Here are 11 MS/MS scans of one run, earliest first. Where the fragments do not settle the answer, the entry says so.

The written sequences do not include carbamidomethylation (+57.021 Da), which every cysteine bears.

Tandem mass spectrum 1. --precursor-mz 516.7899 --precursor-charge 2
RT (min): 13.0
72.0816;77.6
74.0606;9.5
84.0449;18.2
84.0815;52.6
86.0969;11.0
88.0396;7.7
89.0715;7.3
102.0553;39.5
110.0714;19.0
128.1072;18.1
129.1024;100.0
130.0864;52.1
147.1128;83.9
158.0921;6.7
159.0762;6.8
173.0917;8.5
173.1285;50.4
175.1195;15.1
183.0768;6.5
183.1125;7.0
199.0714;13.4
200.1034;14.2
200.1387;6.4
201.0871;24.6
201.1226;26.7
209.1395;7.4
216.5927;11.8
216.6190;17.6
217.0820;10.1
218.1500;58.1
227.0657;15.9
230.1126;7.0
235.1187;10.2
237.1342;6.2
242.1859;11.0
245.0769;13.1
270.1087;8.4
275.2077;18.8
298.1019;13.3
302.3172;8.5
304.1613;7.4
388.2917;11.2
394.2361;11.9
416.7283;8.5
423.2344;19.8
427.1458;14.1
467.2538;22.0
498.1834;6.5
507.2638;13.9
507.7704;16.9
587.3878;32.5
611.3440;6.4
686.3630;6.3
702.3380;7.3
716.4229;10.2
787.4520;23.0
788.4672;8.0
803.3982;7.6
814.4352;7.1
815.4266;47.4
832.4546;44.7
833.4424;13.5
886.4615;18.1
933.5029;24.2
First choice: VTSLREEAK
ID confidence: 0.50
Marked peaks: y1-H2O (129.1024); y1 (147.1128); imm. V (72.0816); y2 (218.1500); imm. K-NH3 (84.0815); y1-NH3 (130.0864); a2 (173.1285); b7 (815.4266); y7 (832.4546); imm. E (102.0553); b2 (201.1226); int EA (201.0871); y8 (933.5029); y8 2+ (467.2538); imm. E-H2O (84.0449); b8 (886.4615); imm. L/I (86.0969); imm. T (74.0606); y7 2+ (416.7283); int EA-CO (173.0917); y7-H2O (814.4352); b2-H2O (183.1125); int EA-H2O (183.0768); y2-H2O (200.1387)

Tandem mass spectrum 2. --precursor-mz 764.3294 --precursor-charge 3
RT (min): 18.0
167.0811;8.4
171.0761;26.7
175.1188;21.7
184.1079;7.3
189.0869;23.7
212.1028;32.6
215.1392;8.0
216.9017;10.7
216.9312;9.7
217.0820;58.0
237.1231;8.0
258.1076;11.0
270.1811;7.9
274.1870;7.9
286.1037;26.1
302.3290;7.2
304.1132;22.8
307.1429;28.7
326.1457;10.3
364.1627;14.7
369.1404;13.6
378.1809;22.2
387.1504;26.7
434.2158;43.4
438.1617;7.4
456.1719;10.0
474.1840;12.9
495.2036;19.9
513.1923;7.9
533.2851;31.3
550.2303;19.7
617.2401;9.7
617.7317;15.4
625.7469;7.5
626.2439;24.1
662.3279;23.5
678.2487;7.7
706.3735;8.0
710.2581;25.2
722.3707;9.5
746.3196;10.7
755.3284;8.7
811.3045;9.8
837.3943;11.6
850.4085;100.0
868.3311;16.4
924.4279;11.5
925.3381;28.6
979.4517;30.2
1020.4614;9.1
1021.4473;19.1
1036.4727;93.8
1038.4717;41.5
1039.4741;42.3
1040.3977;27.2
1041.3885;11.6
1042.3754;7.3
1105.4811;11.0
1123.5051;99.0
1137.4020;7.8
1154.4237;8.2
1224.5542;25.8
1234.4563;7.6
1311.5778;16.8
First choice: unidentified

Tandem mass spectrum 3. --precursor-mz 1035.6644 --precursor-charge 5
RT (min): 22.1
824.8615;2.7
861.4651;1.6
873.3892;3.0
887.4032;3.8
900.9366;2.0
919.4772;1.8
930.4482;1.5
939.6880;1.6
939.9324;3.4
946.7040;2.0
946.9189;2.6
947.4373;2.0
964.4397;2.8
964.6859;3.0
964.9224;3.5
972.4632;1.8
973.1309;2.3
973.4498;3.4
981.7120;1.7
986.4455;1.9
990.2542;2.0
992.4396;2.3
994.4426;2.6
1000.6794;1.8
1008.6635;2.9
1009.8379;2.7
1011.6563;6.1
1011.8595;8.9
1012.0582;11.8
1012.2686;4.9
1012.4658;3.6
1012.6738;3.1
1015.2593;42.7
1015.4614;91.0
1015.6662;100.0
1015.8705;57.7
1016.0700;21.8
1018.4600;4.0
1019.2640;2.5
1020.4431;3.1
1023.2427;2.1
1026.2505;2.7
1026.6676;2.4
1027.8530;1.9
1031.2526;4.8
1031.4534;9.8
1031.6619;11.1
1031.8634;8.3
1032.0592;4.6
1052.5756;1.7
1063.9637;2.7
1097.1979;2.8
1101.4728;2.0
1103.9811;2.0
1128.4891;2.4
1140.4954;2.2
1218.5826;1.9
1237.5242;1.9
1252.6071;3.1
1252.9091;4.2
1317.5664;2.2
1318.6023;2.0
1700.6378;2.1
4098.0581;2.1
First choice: not identified

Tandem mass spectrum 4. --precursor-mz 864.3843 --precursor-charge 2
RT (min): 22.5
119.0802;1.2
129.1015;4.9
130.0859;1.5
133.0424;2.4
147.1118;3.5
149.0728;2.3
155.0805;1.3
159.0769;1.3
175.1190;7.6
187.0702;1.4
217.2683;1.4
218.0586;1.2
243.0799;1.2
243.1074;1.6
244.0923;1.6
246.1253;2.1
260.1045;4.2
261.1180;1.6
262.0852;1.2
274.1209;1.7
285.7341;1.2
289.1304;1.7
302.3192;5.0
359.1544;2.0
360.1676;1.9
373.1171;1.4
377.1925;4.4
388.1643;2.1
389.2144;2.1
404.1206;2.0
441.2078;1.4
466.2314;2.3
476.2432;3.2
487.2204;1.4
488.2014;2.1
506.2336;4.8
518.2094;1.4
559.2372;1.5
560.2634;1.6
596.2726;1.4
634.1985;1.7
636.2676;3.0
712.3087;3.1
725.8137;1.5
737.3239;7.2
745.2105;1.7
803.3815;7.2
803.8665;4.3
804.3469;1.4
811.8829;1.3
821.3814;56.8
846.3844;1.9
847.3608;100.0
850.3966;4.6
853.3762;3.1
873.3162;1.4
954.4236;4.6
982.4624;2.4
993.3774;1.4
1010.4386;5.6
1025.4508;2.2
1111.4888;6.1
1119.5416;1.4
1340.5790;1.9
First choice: MQQNNSATNCLSTMK
ID confidence: 0.75
Marked peaks: y1-H2O (129.1015); y8 (954.4236); b2 (260.1045); y1 (147.1118); y7 (853.3762); imm. C(cam) (133.0424); y4 (466.2314); y9 (1025.4508); b3 (388.1643); y12 (1340.5790); a3 (360.1676); y13-H2O 2+ (725.8137); y1-NH3 (130.0859); b2-NH3 (243.0799)

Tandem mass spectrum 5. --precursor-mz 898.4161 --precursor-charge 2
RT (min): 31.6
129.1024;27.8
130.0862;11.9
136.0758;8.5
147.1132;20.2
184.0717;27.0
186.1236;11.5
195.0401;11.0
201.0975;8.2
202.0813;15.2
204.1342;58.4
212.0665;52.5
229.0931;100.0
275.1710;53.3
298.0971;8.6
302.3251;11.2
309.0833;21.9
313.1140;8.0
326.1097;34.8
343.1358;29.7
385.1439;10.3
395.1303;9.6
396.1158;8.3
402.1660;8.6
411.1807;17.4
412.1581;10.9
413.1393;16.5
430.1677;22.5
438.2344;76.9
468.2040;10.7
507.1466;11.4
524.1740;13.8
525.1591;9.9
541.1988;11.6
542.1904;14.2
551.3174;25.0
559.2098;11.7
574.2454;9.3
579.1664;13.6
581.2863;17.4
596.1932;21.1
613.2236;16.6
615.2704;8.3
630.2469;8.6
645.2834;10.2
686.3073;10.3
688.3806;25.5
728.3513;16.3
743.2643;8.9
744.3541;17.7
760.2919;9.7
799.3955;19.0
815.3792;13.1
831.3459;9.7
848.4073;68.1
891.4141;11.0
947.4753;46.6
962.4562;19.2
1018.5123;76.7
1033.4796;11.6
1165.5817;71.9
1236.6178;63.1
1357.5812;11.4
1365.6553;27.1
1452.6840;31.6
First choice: unidentified
Part of the spectrum fits: NNNSEAFAVCHIYAGK, charge 2, m/z 897.92; its peaks: y1 (147.1132); y2 (204.1342); b2 (229.0931); y3 (275.1710); b3 (343.1358); b4 (430.1677); y4 (438.2344); y5 (551.3174); b5 (559.2098); b6 (630.2469); y6 (688.3806); y7 (848.4073); y8 (947.4753); y9 (1018.5123); y10 (1165.5817); y11 (1236.6178); y12 (1365.6553)

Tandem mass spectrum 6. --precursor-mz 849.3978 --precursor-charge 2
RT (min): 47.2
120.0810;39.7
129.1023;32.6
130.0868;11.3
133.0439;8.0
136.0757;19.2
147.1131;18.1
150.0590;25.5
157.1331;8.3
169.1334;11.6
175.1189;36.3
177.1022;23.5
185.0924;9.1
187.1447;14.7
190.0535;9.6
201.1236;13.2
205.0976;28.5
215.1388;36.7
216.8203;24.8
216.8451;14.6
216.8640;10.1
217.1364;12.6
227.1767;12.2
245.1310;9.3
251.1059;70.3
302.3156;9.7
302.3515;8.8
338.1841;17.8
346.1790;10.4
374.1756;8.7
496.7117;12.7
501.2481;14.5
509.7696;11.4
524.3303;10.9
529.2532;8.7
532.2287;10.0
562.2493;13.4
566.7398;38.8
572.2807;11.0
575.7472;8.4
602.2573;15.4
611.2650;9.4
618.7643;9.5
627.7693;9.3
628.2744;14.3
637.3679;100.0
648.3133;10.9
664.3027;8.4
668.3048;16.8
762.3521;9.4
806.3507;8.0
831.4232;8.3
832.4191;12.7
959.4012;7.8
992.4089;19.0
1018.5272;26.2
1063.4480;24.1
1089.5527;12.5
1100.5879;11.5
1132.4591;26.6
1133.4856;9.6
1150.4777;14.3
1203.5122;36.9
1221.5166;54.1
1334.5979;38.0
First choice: not identified

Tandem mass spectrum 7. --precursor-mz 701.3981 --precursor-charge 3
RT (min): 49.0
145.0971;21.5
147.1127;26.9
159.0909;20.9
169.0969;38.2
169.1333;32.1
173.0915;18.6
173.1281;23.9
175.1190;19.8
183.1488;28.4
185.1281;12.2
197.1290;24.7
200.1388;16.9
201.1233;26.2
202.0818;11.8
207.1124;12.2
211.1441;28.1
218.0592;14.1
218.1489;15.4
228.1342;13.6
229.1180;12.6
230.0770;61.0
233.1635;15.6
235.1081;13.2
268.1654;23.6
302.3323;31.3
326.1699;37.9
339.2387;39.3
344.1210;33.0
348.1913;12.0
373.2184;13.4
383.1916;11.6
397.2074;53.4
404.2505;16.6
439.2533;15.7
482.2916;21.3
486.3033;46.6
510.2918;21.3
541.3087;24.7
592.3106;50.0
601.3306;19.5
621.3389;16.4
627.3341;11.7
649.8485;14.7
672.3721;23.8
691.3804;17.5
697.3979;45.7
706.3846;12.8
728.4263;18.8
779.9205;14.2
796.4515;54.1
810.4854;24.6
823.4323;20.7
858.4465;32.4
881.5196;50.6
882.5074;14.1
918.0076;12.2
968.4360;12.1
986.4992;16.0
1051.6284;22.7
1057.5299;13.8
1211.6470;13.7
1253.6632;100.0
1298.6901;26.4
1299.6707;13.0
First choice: no peptide assigned
Part of the spectrum fits: NDNLSFLSCGIALGVHGTVK, charge 3, m/z 701.36; its peaks: y1 (147.1127); b2 (230.0770); b3 (344.1210); y4 (404.2505); y5 (541.3087); y7 (697.3979); y8 (810.4854); y9 (881.5196); y11 (1051.6284); y13 (1298.6901)

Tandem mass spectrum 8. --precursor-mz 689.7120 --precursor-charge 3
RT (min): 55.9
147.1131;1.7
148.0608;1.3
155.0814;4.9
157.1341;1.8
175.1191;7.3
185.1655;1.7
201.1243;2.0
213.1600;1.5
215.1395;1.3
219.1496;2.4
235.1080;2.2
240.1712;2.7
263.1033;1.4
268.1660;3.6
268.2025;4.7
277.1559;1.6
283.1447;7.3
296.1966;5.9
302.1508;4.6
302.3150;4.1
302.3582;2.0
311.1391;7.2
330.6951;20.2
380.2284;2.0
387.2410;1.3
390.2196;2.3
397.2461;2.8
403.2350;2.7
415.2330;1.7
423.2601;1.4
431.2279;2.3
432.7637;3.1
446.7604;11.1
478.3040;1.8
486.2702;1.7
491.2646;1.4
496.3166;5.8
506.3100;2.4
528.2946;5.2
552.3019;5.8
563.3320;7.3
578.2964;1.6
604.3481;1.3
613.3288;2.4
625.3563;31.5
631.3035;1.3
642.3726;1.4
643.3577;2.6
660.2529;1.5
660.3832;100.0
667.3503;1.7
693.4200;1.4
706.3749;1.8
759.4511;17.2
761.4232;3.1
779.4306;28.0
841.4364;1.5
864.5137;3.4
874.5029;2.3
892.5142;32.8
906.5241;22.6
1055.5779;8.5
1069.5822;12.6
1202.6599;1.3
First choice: not identified

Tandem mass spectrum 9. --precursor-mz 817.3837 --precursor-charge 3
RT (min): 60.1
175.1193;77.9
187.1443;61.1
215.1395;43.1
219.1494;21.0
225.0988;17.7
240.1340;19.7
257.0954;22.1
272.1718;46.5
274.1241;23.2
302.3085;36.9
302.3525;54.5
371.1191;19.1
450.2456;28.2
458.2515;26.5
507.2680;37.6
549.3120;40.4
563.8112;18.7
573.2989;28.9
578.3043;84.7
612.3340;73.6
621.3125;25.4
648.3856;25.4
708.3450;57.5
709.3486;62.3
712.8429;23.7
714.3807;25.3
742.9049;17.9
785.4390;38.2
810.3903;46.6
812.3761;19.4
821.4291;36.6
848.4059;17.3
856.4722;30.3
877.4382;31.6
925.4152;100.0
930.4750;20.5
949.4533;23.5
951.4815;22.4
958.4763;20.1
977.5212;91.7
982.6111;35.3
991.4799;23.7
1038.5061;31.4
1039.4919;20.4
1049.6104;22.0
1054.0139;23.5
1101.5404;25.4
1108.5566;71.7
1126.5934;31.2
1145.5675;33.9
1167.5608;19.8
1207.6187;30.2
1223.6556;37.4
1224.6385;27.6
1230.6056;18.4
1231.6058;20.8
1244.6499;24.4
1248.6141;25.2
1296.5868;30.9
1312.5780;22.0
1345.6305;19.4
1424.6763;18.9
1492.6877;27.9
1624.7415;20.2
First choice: SADDM(ox)YLTIKEEIDTMAANFR
ID confidence: 0.55
Also possible: SADNM(ox)YLTIKEEIDTMAANFR at M+1 (0.35)
Marked peaks for the first candidate: y8 (925.4152); y5 (578.3043); y1 (175.1193); y6 (709.3486); y7 (810.3903); y4 (507.2680); y9 (1038.5061); y11 (1296.5868); y12 2+ (712.8429); int MAA (274.1241); y10 (1167.5608); b4-H2O (371.1191); y12 (1424.6763)

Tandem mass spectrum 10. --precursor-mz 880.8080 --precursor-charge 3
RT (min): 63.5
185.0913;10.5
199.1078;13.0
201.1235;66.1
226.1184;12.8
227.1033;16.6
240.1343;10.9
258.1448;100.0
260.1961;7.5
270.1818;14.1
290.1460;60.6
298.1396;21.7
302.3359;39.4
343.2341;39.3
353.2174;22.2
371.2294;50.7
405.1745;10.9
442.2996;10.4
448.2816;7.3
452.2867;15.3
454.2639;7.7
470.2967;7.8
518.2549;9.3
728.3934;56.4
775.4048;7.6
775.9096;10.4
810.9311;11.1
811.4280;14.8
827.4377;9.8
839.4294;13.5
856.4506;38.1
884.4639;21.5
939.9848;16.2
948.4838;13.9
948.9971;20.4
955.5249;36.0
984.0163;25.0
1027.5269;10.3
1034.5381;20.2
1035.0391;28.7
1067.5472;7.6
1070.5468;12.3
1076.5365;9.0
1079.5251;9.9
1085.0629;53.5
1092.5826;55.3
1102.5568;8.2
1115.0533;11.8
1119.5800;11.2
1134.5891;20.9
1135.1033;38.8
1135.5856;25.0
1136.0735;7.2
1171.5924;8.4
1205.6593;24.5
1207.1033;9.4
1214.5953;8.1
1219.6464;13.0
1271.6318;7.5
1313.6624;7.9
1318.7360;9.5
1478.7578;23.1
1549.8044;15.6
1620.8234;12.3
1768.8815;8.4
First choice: no peptide assigned

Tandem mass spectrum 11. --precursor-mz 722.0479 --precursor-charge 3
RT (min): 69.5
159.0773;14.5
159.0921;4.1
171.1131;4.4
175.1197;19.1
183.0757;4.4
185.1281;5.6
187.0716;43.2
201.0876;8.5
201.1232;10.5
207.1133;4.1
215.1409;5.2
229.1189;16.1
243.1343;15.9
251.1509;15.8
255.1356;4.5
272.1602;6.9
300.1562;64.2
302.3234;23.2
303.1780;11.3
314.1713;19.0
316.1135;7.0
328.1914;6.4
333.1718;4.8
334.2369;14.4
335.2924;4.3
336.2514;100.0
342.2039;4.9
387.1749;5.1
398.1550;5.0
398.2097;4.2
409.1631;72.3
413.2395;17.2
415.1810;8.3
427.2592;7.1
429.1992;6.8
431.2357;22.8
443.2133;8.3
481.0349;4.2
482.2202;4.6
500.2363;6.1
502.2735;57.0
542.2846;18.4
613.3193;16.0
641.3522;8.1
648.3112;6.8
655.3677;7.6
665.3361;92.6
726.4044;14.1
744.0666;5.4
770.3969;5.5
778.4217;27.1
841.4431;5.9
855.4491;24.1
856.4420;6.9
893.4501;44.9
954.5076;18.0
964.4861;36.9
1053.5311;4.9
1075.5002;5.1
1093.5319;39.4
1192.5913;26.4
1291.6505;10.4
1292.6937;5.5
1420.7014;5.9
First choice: no confident match

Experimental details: The sample originates from Giardia duodenalis assemblage B. Experimental condition: strain: WBC6; material: trophozoites; genotype: wild type (untransfected); medium: modified TYI-S-33. Proteins were digested with trypsin. Instrument: Q Exactive HF, HCD.